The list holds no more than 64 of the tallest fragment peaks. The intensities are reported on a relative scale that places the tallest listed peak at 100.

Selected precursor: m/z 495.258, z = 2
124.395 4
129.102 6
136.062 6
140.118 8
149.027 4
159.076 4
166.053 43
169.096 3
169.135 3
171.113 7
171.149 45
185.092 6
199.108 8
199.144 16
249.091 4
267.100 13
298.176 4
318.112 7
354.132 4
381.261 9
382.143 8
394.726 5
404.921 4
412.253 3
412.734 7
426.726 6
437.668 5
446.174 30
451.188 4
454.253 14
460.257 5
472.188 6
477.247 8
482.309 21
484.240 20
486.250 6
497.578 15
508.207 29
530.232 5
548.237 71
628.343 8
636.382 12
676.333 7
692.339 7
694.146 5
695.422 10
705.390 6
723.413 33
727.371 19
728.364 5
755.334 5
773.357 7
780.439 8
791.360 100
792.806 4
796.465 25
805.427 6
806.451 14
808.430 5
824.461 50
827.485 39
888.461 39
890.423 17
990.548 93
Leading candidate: VVDKPPSTM(+15.99) - confident
Mods: oxidation on M9
Formula: C42H72N10O15S
Monoisotopic mass: 988.4899 Da
Bonds covered: 8 of 8
Protein: Gamma-adducin (ADD3, Q9UEY8)
Residues: 530-538
Precursor neutral mass: 988.501 Da
Assignments:
y1: 166.053
a2: 171.149
int. PS: 185.092
b2: 199.144
y2-H2O: 249.091
y2: 267.100
y3: 354.132
b8^2: 412.734
y4: 451.188
y5-CH4SO: 484.240
precursor-H2O^2: 486.250
y5-H2O: 530.232
y5: 548.237
b6: 636.382
y6: 676.333
b7-H2O: 705.390
b7: 723.413
y7-H2O: 773.357
y7: 791.360
b8-H2O: 806.451
b8: 824.461
y8: 890.423

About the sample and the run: The sample comes from Homo sapiens. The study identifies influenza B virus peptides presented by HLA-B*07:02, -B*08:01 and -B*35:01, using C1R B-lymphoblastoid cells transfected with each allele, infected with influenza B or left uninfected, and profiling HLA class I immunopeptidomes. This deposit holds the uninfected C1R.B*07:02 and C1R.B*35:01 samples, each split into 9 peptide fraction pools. Conditions of this sample: strain: C1R.B*35:01; material: B-lymphoblastoid cells; genotype: transfected with HLA-B*35:01; treatment: uninfected; extract: HLA class I peptides immunopurified with W6/32 antibody; fraction: pool 8. Proteolytic digestion was not part of the sample preparation. Data were collected on Q Exactive.